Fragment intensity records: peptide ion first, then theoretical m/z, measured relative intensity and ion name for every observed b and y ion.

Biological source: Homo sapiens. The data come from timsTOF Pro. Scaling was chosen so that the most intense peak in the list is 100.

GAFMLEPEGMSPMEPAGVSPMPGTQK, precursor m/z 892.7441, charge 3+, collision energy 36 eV
530.293: 76 y5
585.303: 71 y12(2+)
649.301: 100 b6
649.824: 68 y13(2+)
845.419: 79 y8
1001.508: 42 y10
1063.459: 46 b10
1078.987: 74 y21(2+)
1150.491: 57 b11
1169.598: 70 y12

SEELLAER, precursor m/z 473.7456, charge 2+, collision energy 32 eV
346.124: 73 b3
375.199: 98 y3
488.283: 57 y4
601.367: 80 y5
730.409: 88 y6
859.452: 100 y7

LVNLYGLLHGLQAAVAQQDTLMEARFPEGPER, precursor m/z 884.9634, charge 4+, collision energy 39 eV
213.160: 50 b2
327.203: 94 b3
440.287: 39 b4
540.814: 27 b10(2+)
603.350: 49 b5
659.814: 59 y11(2+)
696.904: 53 b13(2+)
732.422: 47 b14(2+)
773.456: 14 b7
888.423: 100 y15(2+)
952.452: 52 y16(2+)
987.971: 47 y17(2+)
1023.599: 22 b9
1037.505: 65 y18(2+)
1073.023: 35 y19(2+)
1193.704: 32 b11
1382.695: 42 y25(2+)

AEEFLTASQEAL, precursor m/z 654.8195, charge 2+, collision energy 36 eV
330.130: 68 b3
332.182: 33 y3
477.198: 85 b4
547.272: 50 y5
590.282: 47 b5
618.309: 81 y6
691.330: 48 b6
719.357: 81 y7
977.457: 100 b9
1106.500: 38 b10

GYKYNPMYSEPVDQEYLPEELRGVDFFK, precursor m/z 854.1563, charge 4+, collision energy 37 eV
294.181: 40 y2
349.187: 12 b3
441.250: 33 y3
509.229: 48 b8(2+)
512.250: 26 b4
552.745: 13 b9(2+)
555.801: 42 y9(2+)
556.277: 59 y4
626.293: 69 b5
665.792: 39 b11(2+)
668.848: 59 y11(2+)
712.366: 30 y6
723.346: 51 b6
725.390: 26 y12(2+)
806.922: 52 y13(2+)
854.387: 41 b7
871.443: 58 y14(2+)
935.473: 100 y15(2+)
981.552: 28 y8
992.986: 49 y16(2+)
1017.450: 19 b8
1039.464: 33 b17(2+)
1042.520: 32 y17(2+)
1091.047: 63 y18(2+)
1104.482: 57 b9
1110.594: 12 y9
1155.568: 31 y19(2+)
1199.084: 51 y20(2+)
1233.525: 65 b10
1280.616: 74 y21(2+)
1336.690: 32 y11

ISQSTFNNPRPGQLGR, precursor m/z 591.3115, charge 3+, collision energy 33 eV
497.781: 48 y9(2+)
530.305: 40 y5
554.802: 60 y10(2+)
627.357: 43 y6
628.336: 59 y11(2+)
678.860: 37 y12(2+)
722.376: 46 y13(2+)
778.373: 21 b7
786.406: 100 y14(2+)
829.922: 76 y15(2+)
1540.787: 4 b14

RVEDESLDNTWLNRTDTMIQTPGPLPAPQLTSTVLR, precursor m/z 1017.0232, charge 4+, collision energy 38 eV
500.246: 27 b4
507.801: 32 y9(2+)
575.351: 19 y5
591.846: 74 y11(2+)
676.399: 27 y6
696.914: 43 y13(2+)
725.425: 18 y14(2+)
773.951: 100 y15(2+)
789.483: 18 y7
824.475: 30 y16(2+)
829.405: 6 b7
888.504: 23 y17(2+)
917.541: 8 y8
972.956: 33 b16(2+)
1014.594: 9 y9
1023.480: 22 b17(2+)
1085.631: 21 y10
1089.000: 22 b18(2+)
1145.542: 35 b19(2+)
1182.684: 22 y11
1209.571: 29 b20(2+)
1260.095: 24 b21(2+)
1295.768: 3 y12
1337.132: 6 b23(2+)
1442.201: 30 b25(2+)
1449.842: 14 y14

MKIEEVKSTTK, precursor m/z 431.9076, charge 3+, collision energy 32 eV
248.160: 90 y2
436.240: 100 y4
517.790: 83 y9(2+)
564.335: 60 y5
631.312: 59 b5
663.404: 31 y6
792.446: 61 y7
921.489: 56 y8